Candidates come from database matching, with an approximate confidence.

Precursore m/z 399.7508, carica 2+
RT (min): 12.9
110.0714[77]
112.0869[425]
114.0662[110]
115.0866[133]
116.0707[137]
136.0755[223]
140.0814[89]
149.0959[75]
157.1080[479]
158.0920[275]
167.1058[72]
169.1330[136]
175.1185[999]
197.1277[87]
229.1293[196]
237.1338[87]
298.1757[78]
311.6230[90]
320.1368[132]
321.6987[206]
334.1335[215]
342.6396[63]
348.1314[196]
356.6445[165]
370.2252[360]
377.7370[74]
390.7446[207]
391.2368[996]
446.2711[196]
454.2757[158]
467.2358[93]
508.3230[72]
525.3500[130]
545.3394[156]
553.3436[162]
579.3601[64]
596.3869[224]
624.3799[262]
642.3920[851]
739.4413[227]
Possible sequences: {"RPVTVAR": 0.99}
Mods: none
Chemical formula: C34H63N13O9
Calculated mass: 797.4872 Da
Explained intensity: 70%
Bond coverage: 6 of 6
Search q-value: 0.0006
Stretches of unproven order: none
Fragment ions:
* 175.1185 = y1 +R
* 446.2711 = y4 +TVA
* 545.3394 = y5 +V
* 642.3920 = y6 +P
* 321.6987 = y6(2+)
* 454.2757 = b4
* 553.3436 = b5 +V
* 624.3799 = b6 +A
* 157.1080 = y1-H2O
* 158.0920 = y1-NH3
* 229.1293 = y2-NH3
* 237.1338 = b2-NH3
* 525.3500 = a5
* 596.3869 = a6
* 390.7446 = precursor-H2O(2+)
* 391.2368 = precursor-NH3(2+)
* 169.1330 = int(PV-CO)
* 197.1277 = int(PV)
* 298.1757 = int(PVT)
* 112.0869 = immonium R-NH3

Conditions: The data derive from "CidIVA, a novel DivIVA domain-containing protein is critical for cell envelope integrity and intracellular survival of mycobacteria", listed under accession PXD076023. Sample conditions: organism: Mycobacterium smegmatis; material: cell lysate immunoprecipitate; treatment: anti-FLAG pull-down; time: 12 h growth. The proteins had been digested by trypsin. The mass spectrometer used was orbitrap, with HCD as the fragmentation method.